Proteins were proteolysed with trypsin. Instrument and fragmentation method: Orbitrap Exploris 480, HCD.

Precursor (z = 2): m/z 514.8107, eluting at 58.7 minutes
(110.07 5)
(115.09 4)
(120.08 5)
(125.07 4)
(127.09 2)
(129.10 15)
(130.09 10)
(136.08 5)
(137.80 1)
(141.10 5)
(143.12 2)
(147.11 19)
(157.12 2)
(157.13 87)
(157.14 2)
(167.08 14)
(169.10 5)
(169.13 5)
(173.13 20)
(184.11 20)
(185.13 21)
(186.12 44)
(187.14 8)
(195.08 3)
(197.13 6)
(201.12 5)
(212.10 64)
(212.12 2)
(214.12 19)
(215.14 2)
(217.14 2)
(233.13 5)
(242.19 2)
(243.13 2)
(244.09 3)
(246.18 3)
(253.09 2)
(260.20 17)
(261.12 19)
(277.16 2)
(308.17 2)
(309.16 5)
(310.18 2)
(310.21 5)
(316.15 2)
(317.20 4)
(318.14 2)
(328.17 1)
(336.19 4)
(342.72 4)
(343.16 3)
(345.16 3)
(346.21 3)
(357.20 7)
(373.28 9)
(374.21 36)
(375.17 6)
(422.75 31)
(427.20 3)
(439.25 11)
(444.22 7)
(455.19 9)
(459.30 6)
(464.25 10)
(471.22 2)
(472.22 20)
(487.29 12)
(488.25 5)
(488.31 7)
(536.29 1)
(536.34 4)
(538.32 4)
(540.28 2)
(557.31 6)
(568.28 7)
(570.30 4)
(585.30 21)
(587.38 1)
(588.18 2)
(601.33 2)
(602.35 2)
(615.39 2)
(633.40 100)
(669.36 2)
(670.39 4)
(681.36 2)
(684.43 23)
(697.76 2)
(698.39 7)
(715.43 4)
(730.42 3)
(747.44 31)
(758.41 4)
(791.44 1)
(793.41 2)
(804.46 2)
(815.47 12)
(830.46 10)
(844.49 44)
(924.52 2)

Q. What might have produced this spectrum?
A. ALPNPYILK
ID confidence: very high, 99%
Close rivals: n/a

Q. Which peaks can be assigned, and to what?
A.
  147.11 y1
  260.20 y2
  373.28 y3
  536.34 y4
  633.40 y5
  317.20 y5^2
  747.44 y6
  844.49 y7
  422.75 y7^2
  185.13 b2
  129.10 y1-H2O
  130.09 y1-NH3
  242.19 y2-H2O
  730.42 y6-NH3
  157.13 a2
  309.16 PNP internal
  374.21 PYI internal
  375.17 NPY internal
  472.22 PNPY internal
  487.29 PYIL internal
  488.25 NPYI internal
  585.30 PNPYI internal
  698.39 PNPYIL internal
  136.08 imm(Y)

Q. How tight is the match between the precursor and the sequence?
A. The mass error is +0.2 ppm, as the calculated m/z is 514.8106.

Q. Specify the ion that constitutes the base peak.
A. The identity of the m/z 633.40 peak is y5: the last 5 residues (PYILK), charge 1+.